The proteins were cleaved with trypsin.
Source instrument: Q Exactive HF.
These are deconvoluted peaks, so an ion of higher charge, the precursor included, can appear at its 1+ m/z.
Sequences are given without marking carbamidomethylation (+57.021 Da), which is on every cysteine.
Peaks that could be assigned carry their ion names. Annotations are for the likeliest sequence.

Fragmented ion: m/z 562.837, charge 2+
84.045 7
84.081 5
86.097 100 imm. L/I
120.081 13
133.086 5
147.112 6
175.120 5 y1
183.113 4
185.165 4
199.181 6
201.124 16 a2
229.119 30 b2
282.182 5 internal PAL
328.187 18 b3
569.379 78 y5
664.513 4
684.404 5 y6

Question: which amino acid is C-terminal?
Arginine, i.e. R.

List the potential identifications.
IDVLDPALLR
Confidence: 0.99
Close rivals: none found

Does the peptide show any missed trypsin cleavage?
None present.

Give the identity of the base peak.
Assignment for m/z 86.097: imm. L/I, i.e. the immonium ion of leucine or isoleucine.

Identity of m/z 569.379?
Ion: y5. m/z: 569.379. Corresponds to the last 5 residues (PALLR), charge 1+.

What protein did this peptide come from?
26S proteasome regulatory subunit 6A (SMACR_07333, A0A8S8ZH55), residues 356 to 365.